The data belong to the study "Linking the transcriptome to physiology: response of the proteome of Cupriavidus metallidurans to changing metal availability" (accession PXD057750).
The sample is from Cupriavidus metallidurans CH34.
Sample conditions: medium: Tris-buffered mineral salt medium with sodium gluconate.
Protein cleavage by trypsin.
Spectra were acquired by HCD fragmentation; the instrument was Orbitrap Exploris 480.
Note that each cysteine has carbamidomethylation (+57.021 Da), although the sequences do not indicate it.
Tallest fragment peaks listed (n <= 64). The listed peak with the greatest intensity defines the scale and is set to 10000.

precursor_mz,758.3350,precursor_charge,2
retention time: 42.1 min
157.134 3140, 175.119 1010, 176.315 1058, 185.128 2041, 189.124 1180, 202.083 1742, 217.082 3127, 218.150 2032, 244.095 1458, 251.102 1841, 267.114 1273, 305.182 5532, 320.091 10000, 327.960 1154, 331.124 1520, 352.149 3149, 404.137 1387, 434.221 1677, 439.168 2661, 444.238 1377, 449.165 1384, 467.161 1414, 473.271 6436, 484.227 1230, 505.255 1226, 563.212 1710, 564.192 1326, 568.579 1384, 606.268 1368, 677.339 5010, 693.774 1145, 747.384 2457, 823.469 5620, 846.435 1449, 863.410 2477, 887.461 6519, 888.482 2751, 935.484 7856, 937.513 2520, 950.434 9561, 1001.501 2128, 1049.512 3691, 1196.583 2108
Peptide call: GDM[Oxidation]FVSADTAAESAK 99%
Modified residues: oxidation on M3
Precursor error: -0.3 ppm
Explained intensity: 37%
Backbone bonds with an ion: 9 of 14
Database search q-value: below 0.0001
Taxon: Cupriavidus metallidurans
Observed mass: 1514.655 Da
Order taken from the database: G1-M3, A7-D8, T9-A10, A14-K15
Assignments:
* 320.091 = b(3)
* 950.434 = y(10)
* 305.182 = y(3)
* 677.339 = y(7)
* 1049.512 = y(11)
* 863.410 = y(9)
* 1196.583 = y(12)
* 218.150 = y(2)
* 434.221 = y(4)
* 467.161 = b(4)
* 505.255 = y(5)